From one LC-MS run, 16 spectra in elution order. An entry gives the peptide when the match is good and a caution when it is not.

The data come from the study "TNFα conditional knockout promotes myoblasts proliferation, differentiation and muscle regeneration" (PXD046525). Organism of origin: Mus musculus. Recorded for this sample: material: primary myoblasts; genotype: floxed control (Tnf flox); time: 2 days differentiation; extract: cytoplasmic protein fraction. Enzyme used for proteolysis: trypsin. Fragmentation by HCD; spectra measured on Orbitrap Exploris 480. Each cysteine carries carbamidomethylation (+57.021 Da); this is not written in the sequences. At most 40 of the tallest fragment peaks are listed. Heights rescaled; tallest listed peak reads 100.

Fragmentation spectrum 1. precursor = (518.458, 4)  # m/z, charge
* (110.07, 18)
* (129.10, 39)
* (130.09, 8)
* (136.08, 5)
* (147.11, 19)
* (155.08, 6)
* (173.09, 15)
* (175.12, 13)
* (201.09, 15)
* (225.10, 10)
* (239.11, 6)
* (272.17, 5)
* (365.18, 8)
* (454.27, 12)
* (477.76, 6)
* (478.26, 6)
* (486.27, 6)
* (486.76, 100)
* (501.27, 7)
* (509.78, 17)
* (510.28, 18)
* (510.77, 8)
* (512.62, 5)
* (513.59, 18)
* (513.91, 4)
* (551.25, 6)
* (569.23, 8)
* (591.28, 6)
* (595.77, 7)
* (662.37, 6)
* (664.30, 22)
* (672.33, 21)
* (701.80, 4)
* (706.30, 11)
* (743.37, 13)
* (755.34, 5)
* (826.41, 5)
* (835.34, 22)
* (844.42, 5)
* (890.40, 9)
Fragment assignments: no assignments
Assignment: no reliable match
Observed mass: 2069.803 Da

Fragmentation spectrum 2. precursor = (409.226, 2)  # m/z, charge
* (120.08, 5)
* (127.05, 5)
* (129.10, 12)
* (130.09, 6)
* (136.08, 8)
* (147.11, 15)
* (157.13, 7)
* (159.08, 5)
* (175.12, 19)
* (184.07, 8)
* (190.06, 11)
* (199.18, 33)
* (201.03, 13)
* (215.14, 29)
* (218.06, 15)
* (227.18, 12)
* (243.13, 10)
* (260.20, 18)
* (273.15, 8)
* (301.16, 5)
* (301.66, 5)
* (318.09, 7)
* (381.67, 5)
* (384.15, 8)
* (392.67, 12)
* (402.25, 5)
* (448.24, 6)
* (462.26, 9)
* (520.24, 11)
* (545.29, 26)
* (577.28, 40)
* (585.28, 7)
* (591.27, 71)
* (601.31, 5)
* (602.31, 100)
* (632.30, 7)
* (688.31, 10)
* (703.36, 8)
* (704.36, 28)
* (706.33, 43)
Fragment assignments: 175.12 y1; 199.18 a2; 227.18 b2; 520.24 y4; 591.27 y5; 704.36 y6
Assignment: ILATEDR - high
Modifications: none; Calculated monoisotopic mass: 816.4341 Da; Backbone bonds with an ion: 4 of 6; Observed mass: 816.437 Da

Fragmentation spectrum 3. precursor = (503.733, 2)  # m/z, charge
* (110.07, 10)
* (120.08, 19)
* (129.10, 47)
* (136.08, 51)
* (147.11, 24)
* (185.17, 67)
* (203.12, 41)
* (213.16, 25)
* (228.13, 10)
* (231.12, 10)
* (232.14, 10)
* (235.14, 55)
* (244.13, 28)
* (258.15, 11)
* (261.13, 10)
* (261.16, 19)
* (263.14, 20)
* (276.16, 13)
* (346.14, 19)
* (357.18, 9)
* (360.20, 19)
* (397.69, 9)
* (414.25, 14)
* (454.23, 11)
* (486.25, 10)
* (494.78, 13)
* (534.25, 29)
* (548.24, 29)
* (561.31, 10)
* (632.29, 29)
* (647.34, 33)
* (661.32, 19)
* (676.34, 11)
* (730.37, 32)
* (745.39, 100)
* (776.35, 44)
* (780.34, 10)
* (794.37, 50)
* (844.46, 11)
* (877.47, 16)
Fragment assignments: 203.12 a2; 231.12 b2; 232.14 y2; 346.14 b3; 548.24 y6; 661.32 y7; 776.35 y8
Assignment: MVDLGSGDGR - high
Modifications: none; Calculated monoisotopic mass: 1005.4549 Da; Backbone bonds with an ion: 4 of 9; Observed mass: 1005.451 Da

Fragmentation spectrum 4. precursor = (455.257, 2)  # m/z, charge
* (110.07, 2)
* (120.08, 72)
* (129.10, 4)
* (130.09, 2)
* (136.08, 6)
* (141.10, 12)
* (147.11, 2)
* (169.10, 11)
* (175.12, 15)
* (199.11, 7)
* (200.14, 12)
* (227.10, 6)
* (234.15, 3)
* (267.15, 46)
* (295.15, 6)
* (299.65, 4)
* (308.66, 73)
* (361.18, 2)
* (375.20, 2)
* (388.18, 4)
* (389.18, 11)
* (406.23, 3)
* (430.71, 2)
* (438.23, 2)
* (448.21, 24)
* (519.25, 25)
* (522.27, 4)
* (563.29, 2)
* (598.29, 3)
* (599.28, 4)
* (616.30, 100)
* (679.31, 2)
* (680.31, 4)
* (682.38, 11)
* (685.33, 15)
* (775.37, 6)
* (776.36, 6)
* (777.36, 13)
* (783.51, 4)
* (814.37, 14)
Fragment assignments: 129.10 y1-H2O; 130.09 y1-NH3; 136.08 Imm-Y; 147.11 y1; 200.14 a2; 234.15 y2; 406.23 y4; 682.38 y6
Assignment: NLYLTASK - high
Modifications: none; Calculated monoisotopic mass: 908.4967 Da; Backbone bonds with an ion: 4 of 7; Observed mass: 908.499 Da

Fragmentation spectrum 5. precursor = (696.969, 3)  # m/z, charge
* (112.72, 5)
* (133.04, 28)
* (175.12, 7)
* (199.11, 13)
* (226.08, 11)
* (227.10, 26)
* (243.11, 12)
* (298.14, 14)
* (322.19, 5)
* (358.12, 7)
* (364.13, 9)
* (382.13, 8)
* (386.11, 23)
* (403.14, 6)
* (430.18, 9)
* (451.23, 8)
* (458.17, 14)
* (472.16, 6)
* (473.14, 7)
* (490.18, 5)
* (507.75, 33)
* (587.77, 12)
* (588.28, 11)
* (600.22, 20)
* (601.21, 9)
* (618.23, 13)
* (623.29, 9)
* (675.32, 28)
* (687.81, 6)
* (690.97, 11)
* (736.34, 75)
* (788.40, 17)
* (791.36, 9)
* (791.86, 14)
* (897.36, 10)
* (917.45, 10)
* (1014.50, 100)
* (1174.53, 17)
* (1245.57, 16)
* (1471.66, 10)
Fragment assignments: 133.04 Imm-C(cam); 175.12 y1; 199.11 internal-PE-CO; 226.08 b2-NH3; 227.10 internal-PE; 243.11 b2; 298.14 internal-PEA; 386.11 b3-NH3; 403.14 b3; 451.23 y3; 458.17 internal-PEAC; 472.16 b4-H2O; 473.14 b4-NH3; 490.18 b4; 507.75 y8++; 587.77 y9++; 600.22 b5-H2O; 618.23 b5; 623.29 y10++; 675.32 y5; 687.81 y11++; 690.97 precursor-H2O+++; 736.34 y12++; 788.40 y6; 791.36 y13-H2O++; 791.86 y13-NH3++; 897.36 b8-H2O; 917.45 y7; 1014.50 y8; 1174.53 y9; 1245.57 y10; 1471.66 y12
Assignment: QNCSQPEACPEISHFER - very high
Modifications: only the fixed ones; Calculated monoisotopic mass: 2087.8789 Da; Backbone bonds with an ion: 13 of 16; Observed mass: 2087.885 Da

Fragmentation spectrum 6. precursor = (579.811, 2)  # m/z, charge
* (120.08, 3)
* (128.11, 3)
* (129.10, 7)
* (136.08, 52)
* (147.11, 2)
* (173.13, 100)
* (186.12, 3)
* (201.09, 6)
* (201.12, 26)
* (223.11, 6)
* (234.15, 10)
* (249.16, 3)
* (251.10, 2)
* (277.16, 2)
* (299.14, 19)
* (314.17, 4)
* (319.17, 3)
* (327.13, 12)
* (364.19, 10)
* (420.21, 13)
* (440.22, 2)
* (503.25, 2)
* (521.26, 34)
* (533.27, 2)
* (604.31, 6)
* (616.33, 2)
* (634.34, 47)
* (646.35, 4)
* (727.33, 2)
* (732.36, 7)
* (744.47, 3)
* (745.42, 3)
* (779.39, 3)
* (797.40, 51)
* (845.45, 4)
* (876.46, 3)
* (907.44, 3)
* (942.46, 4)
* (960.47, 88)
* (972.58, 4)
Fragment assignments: 201.09 b2; 314.17 b3; 604.31 y6; 732.36 y7; 845.45 y8
Assignment: AELLQGGDSLR - high
Modifications: none; Calculated monoisotopic mass: 1157.6041 Da; Backbone bonds with an ion: 4 of 10; Observed mass: 1157.607 Da
Probable second peptide in the scan: SIYYITGESK [z=2] - 147.11 y1; 201.12 b2; 234.15 y2; 364.19 b3; 420.21 y4; 521.26 y5; 634.34 y6; 797.40 y7; 960.47 y8

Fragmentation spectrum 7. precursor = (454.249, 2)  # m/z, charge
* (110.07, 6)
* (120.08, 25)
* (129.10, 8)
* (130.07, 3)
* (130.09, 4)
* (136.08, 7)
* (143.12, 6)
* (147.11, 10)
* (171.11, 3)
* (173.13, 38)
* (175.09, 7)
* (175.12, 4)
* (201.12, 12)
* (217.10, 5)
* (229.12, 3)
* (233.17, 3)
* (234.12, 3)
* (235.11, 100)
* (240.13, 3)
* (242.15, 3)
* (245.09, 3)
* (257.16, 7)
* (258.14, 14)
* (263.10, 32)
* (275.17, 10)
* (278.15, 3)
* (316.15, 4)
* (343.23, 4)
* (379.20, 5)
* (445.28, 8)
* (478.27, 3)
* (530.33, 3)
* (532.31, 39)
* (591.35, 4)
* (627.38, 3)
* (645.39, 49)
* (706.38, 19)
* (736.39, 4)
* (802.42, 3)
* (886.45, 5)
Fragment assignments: 120.08 Imm-F; 129.10 y1-H2O; 130.09 y1-NH3; 143.12 internal-GI-CO; 147.11 y1; 171.11 internal-GI; 235.11 a2; 242.15 internal-IQ; 245.09 b2-H2O; 257.16 y2-H2O; 258.14 y2-NH3; 263.10 b2; 275.17 y2; 445.28 y4; 532.31 y5; 627.38 y6-H2O; 645.39 y6
Assignment: DFLSGIQK - very high
Modifications: none; Calculated monoisotopic mass: 906.4811 Da; Backbone bonds with an ion: 5 of 7; Observed mass: 906.483 Da
Probable second peptide in the scan: SLDLVTMK [z=2] - 201.12 b2; 278.15 y2; 316.15 b3; 478.27 y4; 591.35 y5; 706.38 y6

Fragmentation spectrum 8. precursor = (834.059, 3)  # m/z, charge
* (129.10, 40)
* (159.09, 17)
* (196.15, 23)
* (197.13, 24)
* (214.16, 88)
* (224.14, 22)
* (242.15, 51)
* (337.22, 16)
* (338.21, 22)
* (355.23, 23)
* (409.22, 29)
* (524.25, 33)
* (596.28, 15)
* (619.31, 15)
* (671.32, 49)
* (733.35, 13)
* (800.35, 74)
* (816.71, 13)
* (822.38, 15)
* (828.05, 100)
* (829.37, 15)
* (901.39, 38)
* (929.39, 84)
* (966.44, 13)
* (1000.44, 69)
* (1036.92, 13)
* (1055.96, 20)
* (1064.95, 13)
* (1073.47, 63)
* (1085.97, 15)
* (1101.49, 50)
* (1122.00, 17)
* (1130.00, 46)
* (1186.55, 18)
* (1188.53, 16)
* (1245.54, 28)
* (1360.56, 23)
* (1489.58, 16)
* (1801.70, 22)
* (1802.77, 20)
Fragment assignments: 214.16 a2; 224.14 b2-H2O; 242.15 b2; 337.22 b3-H2O; 338.21 b3-NH3; 355.23 b3; 409.22 y3; 524.25 y4; 619.31 b11-H2O++; 671.32 y5; 800.35 y6; 828.05 precursor-H2O+++; 901.39 y16++; 929.39 y7; 1000.44 y8; 1064.95 y19-NH3++; 1073.47 y19++; 1101.49 y9; 1130.00 y20++; 1186.55 y21++; 1188.53 y10; 1245.54 y11; 1360.56 y12; 1489.58 y13
Assignment: QLISEKPSQEDGSTAEEFDSFR - very high
Modifications: none; Calculated monoisotopic mass: 2499.1401 Da; Backbone bonds with an ion: 15 of 21; Observed mass: 2499.155 Da

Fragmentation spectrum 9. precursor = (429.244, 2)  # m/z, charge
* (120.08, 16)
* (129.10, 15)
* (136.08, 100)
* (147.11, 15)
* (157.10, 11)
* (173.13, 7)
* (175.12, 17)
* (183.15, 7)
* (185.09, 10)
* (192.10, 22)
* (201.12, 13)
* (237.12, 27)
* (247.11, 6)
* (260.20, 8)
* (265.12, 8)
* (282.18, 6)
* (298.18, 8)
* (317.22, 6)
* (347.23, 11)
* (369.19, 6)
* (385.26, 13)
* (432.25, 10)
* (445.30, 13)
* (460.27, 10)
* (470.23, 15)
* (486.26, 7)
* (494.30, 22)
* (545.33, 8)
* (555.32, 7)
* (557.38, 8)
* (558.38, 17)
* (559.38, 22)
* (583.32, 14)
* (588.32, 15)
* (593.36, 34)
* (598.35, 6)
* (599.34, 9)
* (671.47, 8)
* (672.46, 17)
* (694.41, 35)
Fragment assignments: 120.08 Imm-F; 129.10 y1-H2O; 136.08 Imm-Y; 147.11 y1; 173.13 internal-TV-CO; 201.12 internal-TV; 237.12 a2; 247.11 b2-H2O; 260.20 y2; 265.12 b2; 347.23 y3; 494.30 y4; 593.36 y5; 694.41 y6
Assignment: YTVFSLK - very high
Modifications: none; Calculated monoisotopic mass: 856.4695 Da; Backbone bonds with an ion: 6 of 6; Observed mass: 856.473 Da

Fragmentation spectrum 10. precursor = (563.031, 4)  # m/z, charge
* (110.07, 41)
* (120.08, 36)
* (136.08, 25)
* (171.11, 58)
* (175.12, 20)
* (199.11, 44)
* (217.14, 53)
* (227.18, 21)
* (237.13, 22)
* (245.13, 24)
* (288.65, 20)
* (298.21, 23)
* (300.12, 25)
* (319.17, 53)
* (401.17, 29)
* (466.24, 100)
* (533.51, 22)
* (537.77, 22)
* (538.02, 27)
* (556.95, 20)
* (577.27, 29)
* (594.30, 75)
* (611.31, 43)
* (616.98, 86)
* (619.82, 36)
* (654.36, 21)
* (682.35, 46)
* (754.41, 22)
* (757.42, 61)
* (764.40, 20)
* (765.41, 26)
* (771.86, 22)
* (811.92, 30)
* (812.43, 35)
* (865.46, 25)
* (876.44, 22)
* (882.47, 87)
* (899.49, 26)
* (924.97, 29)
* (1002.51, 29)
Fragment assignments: 110.07 Imm-H; 120.08 Imm-F; 171.11 a2; 175.12 y1; 199.11 b2; 237.13 internal-VH; 288.65 y5-H2O++; 300.12 internal-PSD; 319.17 y3; 401.17 b4; 466.24 y4; 577.27 y5-NH3; 594.30 y5; 611.31 y11-NH3++; 619.82 y11++; 754.41 y14++; 764.40 y7; 865.46 y8; 1002.51 y9
Assignment: TPSDPENGLVHVHTGIQFGSR isolated at M+1 - high
Modifications: none; Calculated monoisotopic mass: 2247.1032 Da; Backbone bonds with an ion: 11 of 20; Observed mass: 2248.095 Da (M+1 peak)

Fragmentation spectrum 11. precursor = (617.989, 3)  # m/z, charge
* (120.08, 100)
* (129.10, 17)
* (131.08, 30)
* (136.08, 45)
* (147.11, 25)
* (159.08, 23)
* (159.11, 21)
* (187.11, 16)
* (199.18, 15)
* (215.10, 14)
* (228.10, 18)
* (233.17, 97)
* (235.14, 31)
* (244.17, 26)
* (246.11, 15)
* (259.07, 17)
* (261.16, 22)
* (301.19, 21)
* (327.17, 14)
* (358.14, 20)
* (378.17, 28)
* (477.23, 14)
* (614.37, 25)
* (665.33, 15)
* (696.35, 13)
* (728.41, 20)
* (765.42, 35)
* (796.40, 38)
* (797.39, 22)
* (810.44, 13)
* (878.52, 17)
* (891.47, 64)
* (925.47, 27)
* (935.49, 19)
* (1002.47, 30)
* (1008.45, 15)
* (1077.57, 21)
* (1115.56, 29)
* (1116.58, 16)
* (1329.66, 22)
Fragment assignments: 120.08 Imm-F; 129.10 y1-H2O; 136.08 Imm-Y; 147.11 y1; 187.11 internal-VD-CO; 215.10 internal-VD; 233.17 a2; 244.17 y2; 261.16 b2; 378.17 internal-YVD; 477.23 internal-YVDV; 665.33 y11++; 796.40 y13++; 1002.47 y8; 1115.56 y9; 1329.66 y11
Assignment: FIYVDVLNEEEEKPK - high
Modifications: none; Calculated monoisotopic mass: 1850.9302 Da; Backbone bonds with an ion: 6 of 14; Observed mass: 1850.945 Da

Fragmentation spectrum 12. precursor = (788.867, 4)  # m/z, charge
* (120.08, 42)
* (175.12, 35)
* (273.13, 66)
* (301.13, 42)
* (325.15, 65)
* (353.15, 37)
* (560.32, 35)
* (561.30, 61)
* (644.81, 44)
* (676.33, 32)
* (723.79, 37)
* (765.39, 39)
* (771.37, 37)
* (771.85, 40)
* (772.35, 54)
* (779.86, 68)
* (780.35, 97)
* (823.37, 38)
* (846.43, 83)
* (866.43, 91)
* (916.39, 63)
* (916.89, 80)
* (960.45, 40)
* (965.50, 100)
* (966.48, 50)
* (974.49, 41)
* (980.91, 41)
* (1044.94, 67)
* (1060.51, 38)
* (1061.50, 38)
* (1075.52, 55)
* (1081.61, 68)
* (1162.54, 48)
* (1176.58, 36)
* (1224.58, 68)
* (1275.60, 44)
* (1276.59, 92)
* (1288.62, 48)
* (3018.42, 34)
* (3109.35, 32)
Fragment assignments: 120.08 Imm-F; 175.12 y1; 765.39 y6; 823.37 b14++; 866.43 y7; 916.39 b16++; 916.89 b16++ isotope; 965.50 y8; 980.91 b17++; 1044.94 b18++; 1162.54 y20++
Assignment: HVCLGYVHNFSEDSGEEQVVTTDFINR - high
Modifications: only the fixed ones; Calculated monoisotopic mass: 3151.4305 Da; Backbone bonds with an ion: 9 of 26; Observed mass: 3151.439 Da

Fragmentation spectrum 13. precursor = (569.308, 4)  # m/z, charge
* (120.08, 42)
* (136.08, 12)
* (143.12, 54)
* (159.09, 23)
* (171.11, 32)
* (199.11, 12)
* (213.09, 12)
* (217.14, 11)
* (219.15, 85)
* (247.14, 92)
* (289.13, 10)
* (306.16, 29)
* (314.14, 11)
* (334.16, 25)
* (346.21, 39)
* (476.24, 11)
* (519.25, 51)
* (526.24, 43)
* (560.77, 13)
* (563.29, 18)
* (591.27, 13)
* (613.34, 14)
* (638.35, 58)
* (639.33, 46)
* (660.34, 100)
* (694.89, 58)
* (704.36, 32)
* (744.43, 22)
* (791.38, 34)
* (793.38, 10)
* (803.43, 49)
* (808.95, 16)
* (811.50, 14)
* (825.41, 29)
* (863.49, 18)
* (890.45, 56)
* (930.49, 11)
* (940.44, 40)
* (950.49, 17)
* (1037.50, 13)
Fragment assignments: 143.12 a2; 171.11 b2; 613.34 y5; 638.35 y11++; 694.89 y12++; 744.43 y13++; 808.95 y14++; 863.49 y7; 930.49 y16++
Assignment: GILMNEEVLGNQIHLHVTTR - high
Modifications: none; Calculated monoisotopic mass: 2273.1950 Da; Backbone bonds with an ion: 8 of 19; Observed mass: 2273.203 Da
Probable second peptide in the scan: WFVLDAETR [z=2] - 334.16 b2; 591.27 y5; 704.36 y6; 803.43 y7; 950.49 y8

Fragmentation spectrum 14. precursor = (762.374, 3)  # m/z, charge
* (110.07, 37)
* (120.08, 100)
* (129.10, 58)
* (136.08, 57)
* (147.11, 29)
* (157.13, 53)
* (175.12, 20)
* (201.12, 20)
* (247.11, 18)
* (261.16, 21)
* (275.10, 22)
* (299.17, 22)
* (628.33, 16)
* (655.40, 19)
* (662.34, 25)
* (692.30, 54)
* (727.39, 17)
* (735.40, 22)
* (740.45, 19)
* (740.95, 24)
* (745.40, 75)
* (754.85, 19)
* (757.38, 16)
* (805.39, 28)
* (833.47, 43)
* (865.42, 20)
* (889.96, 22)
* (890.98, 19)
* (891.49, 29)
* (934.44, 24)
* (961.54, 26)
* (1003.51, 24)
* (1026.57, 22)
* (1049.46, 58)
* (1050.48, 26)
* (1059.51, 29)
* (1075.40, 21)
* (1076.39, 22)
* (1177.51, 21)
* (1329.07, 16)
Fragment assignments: 120.08 Imm-F; 129.10 b2++; 175.12 y1; 692.30 y5; 805.39 y6; 934.44 y7; 961.54 b8; 1049.46 y8; 1177.51 y9
Assignment: KKPDITFMFQDEIEDCLR - high
Modifications: only the fixed ones; Calculated monoisotopic mass: 2284.0868 Da; Backbone bonds with an ion: 8 of 17; Observed mass: 2284.100 Da

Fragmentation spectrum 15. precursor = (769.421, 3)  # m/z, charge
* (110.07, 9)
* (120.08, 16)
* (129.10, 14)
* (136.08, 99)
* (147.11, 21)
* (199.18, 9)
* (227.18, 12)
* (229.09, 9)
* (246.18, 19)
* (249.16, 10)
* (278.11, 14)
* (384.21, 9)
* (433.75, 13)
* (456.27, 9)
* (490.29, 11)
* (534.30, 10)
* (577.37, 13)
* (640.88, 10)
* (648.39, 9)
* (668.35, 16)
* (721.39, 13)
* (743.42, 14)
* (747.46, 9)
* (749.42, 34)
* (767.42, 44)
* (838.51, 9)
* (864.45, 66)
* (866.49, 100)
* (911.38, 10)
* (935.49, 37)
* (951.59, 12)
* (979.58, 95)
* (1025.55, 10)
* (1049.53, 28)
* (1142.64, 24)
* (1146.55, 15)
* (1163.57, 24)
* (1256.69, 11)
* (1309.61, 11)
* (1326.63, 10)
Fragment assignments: no assignments
Assignment: no peptide assigned
Observed mass: 2305.241 Da
Some peaks fit a peptide that may have been co-isolated: IWRPDVVLYNNADGDFAIVK [z=3] - 147.11 y1; 246.18 y2; 456.27 b3; 577.37 y5; 668.35 b5; 749.42 y7; 767.42 b6; 864.45 y8; 866.49 b7; 935.49 y9; 979.58 b8; 1049.53 y10; 1142.64 b9; 1163.57 y11; 1326.63 y12

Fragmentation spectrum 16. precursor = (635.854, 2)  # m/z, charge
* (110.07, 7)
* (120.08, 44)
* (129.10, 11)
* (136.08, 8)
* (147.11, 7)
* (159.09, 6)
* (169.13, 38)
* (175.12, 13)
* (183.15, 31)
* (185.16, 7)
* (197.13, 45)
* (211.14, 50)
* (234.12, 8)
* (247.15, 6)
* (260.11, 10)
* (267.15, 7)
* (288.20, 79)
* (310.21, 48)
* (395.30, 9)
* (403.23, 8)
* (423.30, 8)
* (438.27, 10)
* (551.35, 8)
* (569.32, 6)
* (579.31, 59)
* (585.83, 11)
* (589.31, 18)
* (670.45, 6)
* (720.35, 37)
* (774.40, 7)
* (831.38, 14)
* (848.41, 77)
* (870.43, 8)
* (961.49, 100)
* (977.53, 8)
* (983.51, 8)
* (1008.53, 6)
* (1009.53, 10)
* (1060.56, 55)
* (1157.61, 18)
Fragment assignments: 159.09 Imm-W; 169.13 internal-PV-CO; 175.12 y1; 183.15 a2; 197.13 internal-PV; 211.14 b2; 260.11 internal-QM; 288.20 y2; 310.21 b3; 395.30 a4; 403.23 y3; 423.30 b4; 438.27 internal-PVIQ; 551.35 b5; 569.32 internal-PVIQM; 579.31 y9++; 589.31 y4; 720.35 y5; 831.38 y6-NH3; 848.41 y6; 961.49 y7; 983.51 b8; 1060.56 y8; 1157.61 y9
Assignment: LPVIQMWDLR - very high
Modifications: none; Calculated monoisotopic mass: 1269.6904 Da; Backbone bonds with an ion: 9 of 9; Observed mass: 1269.693 Da